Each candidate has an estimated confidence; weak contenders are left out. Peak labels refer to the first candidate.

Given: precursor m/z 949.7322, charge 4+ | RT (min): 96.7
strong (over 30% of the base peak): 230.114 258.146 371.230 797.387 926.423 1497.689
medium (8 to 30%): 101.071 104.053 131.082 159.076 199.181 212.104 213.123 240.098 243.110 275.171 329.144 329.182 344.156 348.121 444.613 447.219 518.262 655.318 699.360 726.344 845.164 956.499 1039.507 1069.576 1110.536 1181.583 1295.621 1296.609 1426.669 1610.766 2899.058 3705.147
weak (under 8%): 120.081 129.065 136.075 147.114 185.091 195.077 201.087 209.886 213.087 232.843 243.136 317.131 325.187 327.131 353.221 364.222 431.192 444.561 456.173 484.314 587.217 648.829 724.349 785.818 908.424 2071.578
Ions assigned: 147.114 (y(1) +K); 275.171 (y(3) +AG); 447.219 (y(5) +GD); 518.262 (y(6) +A); 655.318 (y(7) +H); 726.344 (y(8) +A); 797.387 (y(9) +A); 926.423 (y(10) +E); 1039.507 (y(11) +I); 1110.536 (y(12) +A); 1181.583 (y(13) +A); 1295.621 (y(14) +N); 1426.669 (y(15) +M); 1497.689 (y(16) +A); 1610.766 (y(17) +L); 159.076 (b(2) +SA); 258.146 (b(3) +V); 371.230 (b(4) +L); 484.314 (b(5) +L); 956.499 (b(9)); 1069.576 (b(10) +L); 908.424 (y(10)-H2O); 353.221 (b(4)-H2O); 131.082 (a(2)); 129.065 (AG internal); 201.087 (AE internal); 212.104 (TQ-H2O internal); 230.114 (TQ internal); 243.110 (NQ internal); 329.144 (AEQ internal); 329.182 (TQV internal); 344.156 (TNQ internal); 348.121 (TDM internal); 431.192 (DMLA internal); 101.071 (imm. Q); 104.053 (imm. M)
Peptide matches:
  SAVLLETNQLITQVAEQTDMLAMNAAIEAAHAGDAGK (almost certain, 99%)
Molecular formula: C160H267N45O57S2 | Error: +4.7 ppm | Explained intensity: 78% | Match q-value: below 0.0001 | Protein match: Methyl-accepting transducer domain-containing protein (HMPREF9195_01856, A0AA87NRM8)

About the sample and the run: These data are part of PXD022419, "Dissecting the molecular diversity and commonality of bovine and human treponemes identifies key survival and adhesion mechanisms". Peptides were produced with trypsin as the protease. The experiment used Q Exactive as its mass spectrometer.